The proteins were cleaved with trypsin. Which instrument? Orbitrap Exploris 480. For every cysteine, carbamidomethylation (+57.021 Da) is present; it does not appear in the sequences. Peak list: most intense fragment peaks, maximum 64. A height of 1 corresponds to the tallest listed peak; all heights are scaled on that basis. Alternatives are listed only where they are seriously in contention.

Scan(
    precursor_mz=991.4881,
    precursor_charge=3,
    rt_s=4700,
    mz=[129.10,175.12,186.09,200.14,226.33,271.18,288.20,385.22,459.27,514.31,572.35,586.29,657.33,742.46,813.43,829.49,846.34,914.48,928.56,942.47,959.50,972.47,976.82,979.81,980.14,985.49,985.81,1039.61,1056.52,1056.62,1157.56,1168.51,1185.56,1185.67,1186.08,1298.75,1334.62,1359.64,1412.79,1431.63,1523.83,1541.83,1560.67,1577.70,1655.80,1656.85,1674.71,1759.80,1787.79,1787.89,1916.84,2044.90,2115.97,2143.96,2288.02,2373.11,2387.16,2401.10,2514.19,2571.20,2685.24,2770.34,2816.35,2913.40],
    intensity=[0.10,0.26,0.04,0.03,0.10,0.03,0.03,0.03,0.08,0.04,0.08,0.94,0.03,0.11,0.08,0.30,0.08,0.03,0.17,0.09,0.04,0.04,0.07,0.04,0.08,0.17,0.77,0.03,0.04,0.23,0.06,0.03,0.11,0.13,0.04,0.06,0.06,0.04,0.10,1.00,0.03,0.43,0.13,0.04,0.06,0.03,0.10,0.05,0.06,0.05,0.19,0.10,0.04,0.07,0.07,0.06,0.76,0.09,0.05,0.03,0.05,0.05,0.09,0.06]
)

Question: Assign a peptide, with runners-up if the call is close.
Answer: RVTNDARENEMDENLEQVSGIIGNLR (prob. 0.99)

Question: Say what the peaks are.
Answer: 175.12 = y1; 271.18 = y2-17; 288.20 = y2; 385.22 = y3-17; 459.27 = y4; 572.35 = y5; 586.29 = b5; 657.33 = b6; 742.46 = y7; 813.43 = b7; 829.49 = y8; 914.48 = a8; 928.56 = y9; 942.47 = b8; 985.49 = precursor-18^3; 985.81 = precursor-17^3; 1056.52 = b9; 1056.62 = y10; 1157.56 = a10; 1185.56 = b10; 1298.75 = y12; 1334.62 = b24-17^2; 1412.79 = y13; 1431.63 = b12; 1523.83 = y14-18; 1541.83 = y14; 1560.67 = b13; 1656.85 = y15; 1674.71 = b14; 1759.80 = a15; 1787.79 = b15; 1787.89 = y16; 1916.84 = b16; 2044.90 = b17; 2115.97 = a18; 2143.96 = b18; 2288.02 = b20; 2373.11 = a21; 2387.16 = y21; 2401.10 = b21; 2514.19 = b22; 2571.20 = b23; 2685.24 = b24; 2816.35 = y25

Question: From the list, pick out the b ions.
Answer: b5, b6, b7, b8, b9, b10, b12, b13, b14, b15, b16, b17, b18, b20, b21, b22, b23 and b24.

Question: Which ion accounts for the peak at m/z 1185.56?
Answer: The peak at m/z 1185.56 is b10: the first 10 residues (RVTNDARENE), charge 1+.